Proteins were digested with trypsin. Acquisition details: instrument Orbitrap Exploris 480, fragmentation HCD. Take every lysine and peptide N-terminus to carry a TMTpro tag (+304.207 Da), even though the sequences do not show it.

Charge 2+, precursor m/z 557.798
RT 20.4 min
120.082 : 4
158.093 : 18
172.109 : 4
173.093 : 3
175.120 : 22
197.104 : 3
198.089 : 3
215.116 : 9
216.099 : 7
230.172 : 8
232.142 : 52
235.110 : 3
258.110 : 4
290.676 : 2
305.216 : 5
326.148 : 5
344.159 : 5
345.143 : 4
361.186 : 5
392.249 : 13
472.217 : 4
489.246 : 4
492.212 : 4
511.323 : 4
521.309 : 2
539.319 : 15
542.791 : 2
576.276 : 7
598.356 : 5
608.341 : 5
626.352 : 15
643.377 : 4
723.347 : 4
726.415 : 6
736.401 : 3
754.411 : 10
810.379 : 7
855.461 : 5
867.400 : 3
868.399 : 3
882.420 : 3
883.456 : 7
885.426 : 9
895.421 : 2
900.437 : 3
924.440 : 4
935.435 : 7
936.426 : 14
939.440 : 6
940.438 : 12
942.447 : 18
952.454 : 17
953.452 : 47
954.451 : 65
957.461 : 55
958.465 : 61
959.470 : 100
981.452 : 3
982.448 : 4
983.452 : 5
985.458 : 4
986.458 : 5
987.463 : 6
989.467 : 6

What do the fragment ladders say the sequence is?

Since the precursor at m/z 557.798 has charge 2+, its neutral mass is 1113.581 Da.

Reading the y ions from the C-terminus, with water plus a proton (19.018) as the start:
y1 175.120: +156.102 = R
y2 232.142: +57.022 = G
y3 361.186: +129.044 = E
y4 489.246: +128.060 = Q
y5 576.276: +87.030 = S
y6 723.347: +147.071 = F
Difference between MH+ and the last y ion: 391.24 = S with the terminal +304.21

b series, reading in from the N-terminus, initial value a proton (1.007):
b1 392.249: +391.242 = S with the terminal +304.21
b2 539.319: +147.070 = F
b3 626.352: +87.033 = S
b4 754.411: +128.059 = Q
b5 883.456: +129.045 = E
Whole peptide (MH+, less water) minus the last b ion: 213.12 = possibly G + R, or N + V

Peptide matched to the spectrum: SFSQEGR, computed mass 1113.574 Da.

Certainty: high
Marked peaks: 120.082 Imm-F | 158.093 y1-NH3 | 175.120 y1 | 215.116 y2-NH3 | 232.142 y2 | 305.216 tag ion | 344.159 y3-NH3 | 345.143 int. SQE | 361.186 y3 | 392.249 b1 | 472.217 y4-NH3 | 489.246 y4 | 492.212 int. FSQE | 511.323 a2 | 521.309 b2-H2O | 539.319 b2 | 576.276 y5 | 598.356 a3 | 608.341 b3-H2O | 626.352 b3 | 723.347 y6 | 726.415 a4 | 736.401 b4-H2O | 754.411 b4 | 855.461 a5 | 883.456 b5